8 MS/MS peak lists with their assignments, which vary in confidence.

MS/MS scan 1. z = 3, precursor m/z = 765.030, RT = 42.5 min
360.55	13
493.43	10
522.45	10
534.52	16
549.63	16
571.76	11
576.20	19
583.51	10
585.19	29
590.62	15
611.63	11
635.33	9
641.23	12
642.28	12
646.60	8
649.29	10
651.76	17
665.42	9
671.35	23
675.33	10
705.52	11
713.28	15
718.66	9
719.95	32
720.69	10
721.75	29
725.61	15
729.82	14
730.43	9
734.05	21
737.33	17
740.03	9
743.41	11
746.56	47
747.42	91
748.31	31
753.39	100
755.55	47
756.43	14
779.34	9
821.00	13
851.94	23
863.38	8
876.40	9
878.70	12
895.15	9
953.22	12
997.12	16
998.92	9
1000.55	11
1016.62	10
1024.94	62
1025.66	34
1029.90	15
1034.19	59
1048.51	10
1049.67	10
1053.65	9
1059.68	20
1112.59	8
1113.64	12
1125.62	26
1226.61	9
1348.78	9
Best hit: LILEIHNYETNTN(+0.98)SC(+57.02)DSLR [0.80] / LILEIHNYETN(+0.98)TNSC(+57.02)DSLR [0.15]
Positional isomers that this scan does not fully resolve.
Peaks accounted for (best match): [(534.52, "y9^2+"), (585.19, "y10^2+"), (649.29, "y11^2+"), (737.33, "y6"), (953.22, "y8"), (1024.94, "y17-H2O^2+"), (1034.19, "y17^2+"), (1125.62, "b9"), (1226.61, "b10")]

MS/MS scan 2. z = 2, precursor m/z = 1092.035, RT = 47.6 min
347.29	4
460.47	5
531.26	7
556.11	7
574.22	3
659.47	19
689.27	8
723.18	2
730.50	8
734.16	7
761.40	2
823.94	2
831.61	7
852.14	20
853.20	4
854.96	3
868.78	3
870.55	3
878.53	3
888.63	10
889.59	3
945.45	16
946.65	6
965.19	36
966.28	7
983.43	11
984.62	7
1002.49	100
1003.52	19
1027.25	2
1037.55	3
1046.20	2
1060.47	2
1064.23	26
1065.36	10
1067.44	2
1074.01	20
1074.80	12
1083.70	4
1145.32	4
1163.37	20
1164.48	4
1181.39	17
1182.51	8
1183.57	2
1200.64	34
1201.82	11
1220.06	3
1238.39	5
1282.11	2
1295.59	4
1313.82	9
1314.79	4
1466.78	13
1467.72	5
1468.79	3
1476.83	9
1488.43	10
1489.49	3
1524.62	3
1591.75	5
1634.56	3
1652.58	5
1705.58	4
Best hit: EPDSYDYIVVGGGTAGAALATR [0.99]
Peaks accounted for: [(347.29, "y3"), (460.47, "y4"), (531.26, "y5"), (574.22, "b5-H2O"), (659.47, "y7"), (689.27, "b6-H2O"), (730.50, "y8"), (831.61, "y9"), (852.14, "b7-H2O"), (853.20, "b7-H2O isotope"), (888.63, "y10"), (889.59, "y10 isotope"), (945.45, "y11"), (965.19, "b8-H2O"), (966.28, "b8-H2O isotope"), (983.43, "b8"), (1002.49, "y12"), (1003.52, "y12 isotope"), (1064.23, "b9-H2O"), (1065.36, "b9-H2O isotope"), (1163.37, "b10-H2O"), (1164.48, "b10-H2O isotope"), (1181.39, "b10"), (1182.51, "b10 isotope"), (1200.64, "y14"), (1201.82, "y14 isotope"), (1238.39, "b11"), (1295.59, "b12"), (1313.82, "y15"), (1314.79, "y15 isotope"), (1476.83, "y16"), (1524.62, "b15"), (1591.75, "y17"), (1652.58, "b17")]

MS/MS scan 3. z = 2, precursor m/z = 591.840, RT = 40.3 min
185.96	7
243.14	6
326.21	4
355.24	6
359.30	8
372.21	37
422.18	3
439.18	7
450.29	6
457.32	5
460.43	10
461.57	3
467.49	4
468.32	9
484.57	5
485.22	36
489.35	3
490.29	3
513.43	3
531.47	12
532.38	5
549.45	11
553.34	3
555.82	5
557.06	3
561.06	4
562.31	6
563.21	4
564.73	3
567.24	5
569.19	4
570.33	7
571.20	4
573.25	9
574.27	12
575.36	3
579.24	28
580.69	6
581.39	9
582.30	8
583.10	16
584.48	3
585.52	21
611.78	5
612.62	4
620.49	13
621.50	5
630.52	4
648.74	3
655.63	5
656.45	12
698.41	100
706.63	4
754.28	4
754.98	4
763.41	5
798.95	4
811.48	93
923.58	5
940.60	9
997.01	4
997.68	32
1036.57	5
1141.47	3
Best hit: NAGEIIPQ(+0.98)VIK [0.95]
Peaks accounted for: [(355.24, "b4-NH3"), (359.30, "y3"), (372.21, "b4"), (468.32, "b5-NH3"), (485.22, "b5"), (570.33, "a6"), (581.39, "b6-NH3"), (583.10, "p-H2O^2+"), (585.52, "y5"), (698.41, "y6"), (811.48, "y7"), (940.60, "y8"), (997.68, "y9"), (1036.57, "b10")]

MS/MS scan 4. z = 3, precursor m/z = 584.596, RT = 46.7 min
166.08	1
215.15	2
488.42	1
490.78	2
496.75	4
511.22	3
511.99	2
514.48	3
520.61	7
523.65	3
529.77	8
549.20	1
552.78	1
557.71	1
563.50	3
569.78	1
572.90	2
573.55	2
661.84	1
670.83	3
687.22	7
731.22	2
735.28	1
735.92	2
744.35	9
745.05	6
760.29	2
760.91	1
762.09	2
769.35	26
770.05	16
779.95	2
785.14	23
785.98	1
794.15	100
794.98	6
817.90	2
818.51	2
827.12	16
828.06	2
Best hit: VDSEHYPM(+15.99)EVHFVF [0.98]
Peaks accounted for: [(511.22, "y8^2+"), (670.83, "b11^2+"), (744.35, "b12^2+"), (769.35, "y12^2+"), (785.14, "b13-H2O^2+"), (794.15, "b13^2+"), (817.90, "y13-H2O^2+"), (827.12, "y13^2+")]

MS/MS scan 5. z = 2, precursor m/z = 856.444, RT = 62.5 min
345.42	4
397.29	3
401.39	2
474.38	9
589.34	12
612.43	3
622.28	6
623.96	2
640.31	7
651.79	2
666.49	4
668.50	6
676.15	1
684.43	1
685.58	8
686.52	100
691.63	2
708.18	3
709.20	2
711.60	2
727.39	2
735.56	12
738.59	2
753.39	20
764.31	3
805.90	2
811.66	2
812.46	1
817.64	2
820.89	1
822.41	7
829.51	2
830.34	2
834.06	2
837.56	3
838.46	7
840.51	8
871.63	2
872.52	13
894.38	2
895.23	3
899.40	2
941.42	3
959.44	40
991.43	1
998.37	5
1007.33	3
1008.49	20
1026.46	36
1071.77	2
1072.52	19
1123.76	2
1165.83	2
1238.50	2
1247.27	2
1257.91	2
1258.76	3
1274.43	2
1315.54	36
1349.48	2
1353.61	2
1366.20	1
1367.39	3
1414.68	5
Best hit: SPLVGWLSWPN(+0.98)EGLR [0.99]
Peaks accounted for: [(345.42, "y3"), (397.29, "b4"), (474.38, "y4"), (589.34, "y5"), (612.43, "a6"), (622.28, "b6-H2O"), (640.31, "b6"), (668.50, "y6-H2O"), (686.52, "y6"), (735.56, "b7-H2O"), (753.39, "b7"), (822.41, "b8-H2O"), (840.51, "b8"), (872.52, "y7"), (941.42, "y8-H2O"), (959.44, "y8"), (1008.49, "b9-H2O"), (1026.46, "b9"), (1072.52, "y9"), (1123.76, "b10"), (1238.50, "b11"), (1258.76, "y10"), (1315.54, "y11"), (1414.68, "y12")]

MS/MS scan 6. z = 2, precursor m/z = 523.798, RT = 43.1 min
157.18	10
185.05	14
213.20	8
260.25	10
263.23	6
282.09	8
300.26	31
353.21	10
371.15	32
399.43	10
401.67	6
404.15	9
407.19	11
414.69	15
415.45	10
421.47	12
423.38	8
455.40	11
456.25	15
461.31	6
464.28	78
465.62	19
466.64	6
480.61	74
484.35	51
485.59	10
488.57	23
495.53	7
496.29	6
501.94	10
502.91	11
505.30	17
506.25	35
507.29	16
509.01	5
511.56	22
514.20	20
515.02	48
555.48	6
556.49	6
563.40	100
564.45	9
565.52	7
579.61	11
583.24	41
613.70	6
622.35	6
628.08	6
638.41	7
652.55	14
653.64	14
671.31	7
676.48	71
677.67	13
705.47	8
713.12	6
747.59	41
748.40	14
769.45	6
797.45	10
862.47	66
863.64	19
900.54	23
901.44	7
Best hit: SPDAIVGFIK [0.99]
Peaks accounted for: [(157.18, "a2"), (185.05, "b2"), (260.25, "y2"), (282.09, "b3-H2O"), (300.26, "b3"), (353.21, "b4-H2O"), (371.15, "b4"), (407.19, "y3"), (464.28, "y4"), (480.61, "y9^2+"), (484.35, "b5"), (515.02, "p-H2O^2+"), (555.48, "a6"), (563.40, "y5"), (564.45, "y5 isotope"), (583.24, "b6"), (622.35, "b7-H2O"), (676.48, "y6"), (677.67, "y6 isotope"), (747.59, "y7"), (748.40, "y7 isotope"), (769.45, "b8-H2O"), (862.47, "y8"), (863.64, "y8 isotope"), (900.54, "b9"), (901.44, "b9 isotope")]

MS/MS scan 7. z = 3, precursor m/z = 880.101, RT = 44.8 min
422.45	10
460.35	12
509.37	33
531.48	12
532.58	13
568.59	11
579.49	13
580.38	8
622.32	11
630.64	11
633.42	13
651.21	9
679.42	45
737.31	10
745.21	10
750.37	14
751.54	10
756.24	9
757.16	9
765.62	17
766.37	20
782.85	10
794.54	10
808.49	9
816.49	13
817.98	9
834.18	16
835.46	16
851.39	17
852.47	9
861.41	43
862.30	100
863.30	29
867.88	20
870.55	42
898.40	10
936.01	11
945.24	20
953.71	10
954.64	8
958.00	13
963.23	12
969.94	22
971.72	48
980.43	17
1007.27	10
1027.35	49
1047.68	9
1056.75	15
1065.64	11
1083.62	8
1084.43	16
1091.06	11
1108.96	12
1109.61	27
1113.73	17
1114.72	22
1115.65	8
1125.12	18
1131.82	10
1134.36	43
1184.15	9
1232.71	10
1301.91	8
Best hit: GAGSVTIN(+0.98)GVEHPIAAGVDAAAGISC(+57.02)SR [0.30]
Peaks accounted for: [(422.45, "y3"), (509.37, "y4"), (622.32, "y5"), (679.42, "y6"), (750.37, "y7"), (816.49, "b18^2+"), (861.41, "y27^3+"), (945.24, "b21^2+"), (969.94, "y20^2+"), (971.72, "b22-H2O^2+"), (1027.35, "y21^2+"), (1065.64, "b24^2+"), (1083.62, "y22^2+"), (1134.36, "y23^2+"), (1232.71, "b27^2+")]

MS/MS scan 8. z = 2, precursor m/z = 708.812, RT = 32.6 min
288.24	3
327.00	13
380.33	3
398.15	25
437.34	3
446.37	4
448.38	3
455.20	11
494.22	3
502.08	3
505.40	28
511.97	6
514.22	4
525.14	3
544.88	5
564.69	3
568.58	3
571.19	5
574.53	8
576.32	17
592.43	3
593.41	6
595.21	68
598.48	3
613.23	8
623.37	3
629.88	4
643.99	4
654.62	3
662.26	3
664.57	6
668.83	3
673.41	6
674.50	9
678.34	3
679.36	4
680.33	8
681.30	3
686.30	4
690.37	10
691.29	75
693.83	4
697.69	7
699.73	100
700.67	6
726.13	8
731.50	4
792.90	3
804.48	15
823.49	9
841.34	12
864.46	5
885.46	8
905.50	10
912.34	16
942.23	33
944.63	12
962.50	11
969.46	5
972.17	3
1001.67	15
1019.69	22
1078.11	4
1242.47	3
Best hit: DN(-17.03)GGAGGTIDAGC(+57.02)LR [0.70]
Peaks accounted for: [(288.24, "y2"), (327.00, "b4"), (398.15, "b5"), (448.38, "y3"), (455.20, "b6"), (494.22, "b7-H2O"), (505.40, "y4"), (576.32, "y5"), (595.21, "b8-H2O"), (613.23, "b8"), (673.41, "y6-H2O"), (691.29, "y6"), (699.73, "p-H2O^2+"), (804.48, "y7"), (823.49, "b10-H2O"), (841.34, "b10"), (905.50, "y8"), (912.34, "b11"), (962.50, "y9"), (969.46, "b12"), (1019.69, "y10"), (1242.47, "b14")]

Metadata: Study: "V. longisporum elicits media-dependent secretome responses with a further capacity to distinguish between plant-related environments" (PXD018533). Taxon: Verticillium longisporum. Sample conditions: strain: Vl43; material: culture supernatant (exoproteome); medium: simulated xylem medium; time: 4 days in test medium after 4 days pre-culture. Peptides were produced with trypsin as the protease. Setup: LTQ Orbitrap Velos, CID. Fragment masses are of low resolution, good to about 0.5 m/z.